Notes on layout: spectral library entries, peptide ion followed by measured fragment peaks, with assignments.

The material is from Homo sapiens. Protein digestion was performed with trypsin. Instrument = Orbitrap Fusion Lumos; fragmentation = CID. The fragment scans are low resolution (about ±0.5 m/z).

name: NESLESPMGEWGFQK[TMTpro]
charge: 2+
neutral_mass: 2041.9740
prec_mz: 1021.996
mz_values: [1383.8, 1470.8, 783.5, 969.6, 1004.5, 1155.7, 1384.7, 735.9, 989.6, 451.3, 1260.6, 900.6, 1074.5, 1592.7, 1117.6, 692.5, 660.4, 1471.8, 1599.8, 1216.7, 726.5, 1013.1, 1116.8, 1464.6, 657.2, 1166.3, 784.4, 1285.2, 857.0, 1242.4, 1098.6, 909.5, 579.4, 1056.4, 970.7, 980.5, 1349.7, 642.3, 573.3, 888.3, 366.2, 1261.5, 1057.5, 800.5, 1003.7, 1318.5, 1199.3, 1236.6, 1243.5, 1286.7, 1192.4, 965.2, 1575.7, 562.4, 1149.6, 625.2, 426.2, 1005.5, 1156.6, 891.4, 556.2, 1075.4, 1148.4, 734.4]
intensity_values: [1.00, 0.52, 0.47, 0.46, 0.27, 0.26, 0.19, 0.19, 0.19, 0.17, 0.17, 0.14, 0.14, 0.12, 0.12, 0.12, 0.11, 0.11, 0.11, 0.11, 0.10, 0.10, 0.10, 0.09, 0.09, 0.09, 0.09, 0.09, 0.08, 0.08, 0.08, 0.07, 0.07, 0.07, 0.07, 0.07, 0.07, 0.06, 0.06, 0.06, 0.06, 0.06, 0.06, 0.06, 0.05, 0.05, 0.05, 0.04, 0.04, 0.04, 0.04, 0.04, 0.04, 0.04, 0.04, 0.04, 0.04, 0.04, 0.04, 0.04, 0.04, 0.04, 0.04, 0.04]
ann: ["y9", "y10", "y4", "y5", null, "y7", "y9 isotope", "y10++", null, "y1", "b11", "y13++", "b10", "b14", null, "y9++", "b6", "y10 isotope", "y11", null, "y3", "precursor-H2O++", null, "b13", null, null, "y4 isotope", null, "y12++", null, "y6", null, "y2", "b10-H2O", "y5 isotope", null, null, "b6-H2O", "b5", "b8", null, "b11 isotope", null, "y11++", null, null, null, null, null, "y8", null, "y14++", "b14-NH3", "y2-NH3", null, null, "b4-H2O", null, "y7 isotope", "y13-H2O++", "b5-NH3", "b10 isotope", null, null]
Confidence in the match: firm, 99%

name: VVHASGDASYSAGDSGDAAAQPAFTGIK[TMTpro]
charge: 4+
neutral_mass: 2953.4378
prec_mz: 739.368
mz_values: [451.3, 835.5, 1196.2, 791.9, 959.5, 564.5, 721.4, 730.6, 621.4, 860.0, 1117.1, 895.6, 1043.7, 722.5, 778.8, 703.5, 950.5, 519.5, 824.6, 690.4, 836.3, 772.8, 583.5, 702.6, 659.4, 987.5, 1197.3, 788.5, 618.9, 667.3, 452.3, 745.1, 689.5, 810.6, 797.8, 622.4, 723.5, 695.7, 645.4, 815.3, 886.6, 546.3, 450.3, 565.5, 789.4, 896.6, 435.3, 842.1, 905.5, 712.7, 1187.2, 850.8, 417.3, 610.0, 574.5, 620.5, 1167.7, 694.3, 603.3, 766.9, 714.9, 727.2, 786.4, 869.6]
intensity_values: [1.00, 0.69, 0.61, 0.49, 0.46, 0.41, 0.41, 0.36, 0.35, 0.27, 0.23, 0.23, 0.21, 0.20, 0.20, 0.19, 0.17, 0.16, 0.15, 0.14, 0.13, 0.13, 0.12, 0.12, 0.11, 0.11, 0.10, 0.10, 0.10, 0.10, 0.10, 0.10, 0.10, 0.09, 0.09, 0.09, 0.09, 0.09, 0.09, 0.09, 0.09, 0.09, 0.09, 0.08, 0.08, 0.08, 0.08, 0.08, 0.08, 0.08, 0.08, 0.07, 0.07, 0.07, 0.07, 0.07, 0.07, 0.07, 0.07, 0.07, 0.07, 0.07, 0.06, 0.06]
ann: ["y1", null, "b26++", null, "b21++", "y2", null, null, "y3", "b19++", "b24++", "b20++", "b23++", "y4", null, null, "b21-H2O++", "y7++", "b18++ or b9", null, null, null, "y8++", null, "b14++", "b10", null, null, "y9++", null, "y1 isotope", null, null, "y14-H2O++", null, "y3 isotope", "y4 isotope", null, null, "b18-H2O++", "b20-H2O++", null, null, "y2 isotope", null, null, "y5++", null, "y16++", null, "b26-H2O++", null, null, null, null, null, "b25++", null, null, null, null, null, null, "y5"]
Confidence in the match: firm, 99%